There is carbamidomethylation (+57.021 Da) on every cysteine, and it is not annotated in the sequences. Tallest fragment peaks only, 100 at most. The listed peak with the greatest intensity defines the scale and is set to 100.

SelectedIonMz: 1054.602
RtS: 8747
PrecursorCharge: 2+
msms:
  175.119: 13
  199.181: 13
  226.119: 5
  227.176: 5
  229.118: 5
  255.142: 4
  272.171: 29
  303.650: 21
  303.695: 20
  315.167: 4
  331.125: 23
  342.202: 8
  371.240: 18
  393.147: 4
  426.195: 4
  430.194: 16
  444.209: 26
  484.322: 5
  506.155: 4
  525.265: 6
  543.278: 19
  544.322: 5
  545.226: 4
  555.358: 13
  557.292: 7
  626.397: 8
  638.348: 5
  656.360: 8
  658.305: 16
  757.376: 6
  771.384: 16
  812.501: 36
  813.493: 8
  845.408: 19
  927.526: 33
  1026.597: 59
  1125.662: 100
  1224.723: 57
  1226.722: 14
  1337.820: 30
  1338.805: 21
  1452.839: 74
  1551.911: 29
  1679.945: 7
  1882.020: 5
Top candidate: LIDSGAVDLVVVDSVAALVPR (prob. 99%)
Mods: none
Elemental formula: C94H162N24O30
Matched intensity: 74%
Bond coverage: 17 of 20
Source protein: Protein RecA (recA, P27624)
Species: Streptococcus mutans
Order taken from the database: G5-A6, S14-V15
Assigned peaks:
175.119  y1+
272.171  y2+
371.240  y3+
484.322  y4+
555.358  y5+
626.397  y6+
812.501  y8+
927.526  y9+
1026.597  y10+
1125.662  y11+
1224.723  y12+
1337.820  y13+
1452.839  y14+
1551.911  y15+
1679.945  y17+
1882.020  y19+
227.176  b2+
342.202  b3+
557.292  b6+
656.360  b7+
771.384  b8+
255.142  y2-NH3+
638.348  b7-H2O+
199.181  a2+
229.118  int. ID
315.167  int. SGAV
331.125  int. DSGA

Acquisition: The material is from Streptococcus mutans serotype C. Recorded for this sample: material: cytoplasmic membrane; medium: Terleckyj defined medium; genotype: wild type. Enzyme used for proteolysis: trypsin. The instrument used was Q Exactive HF.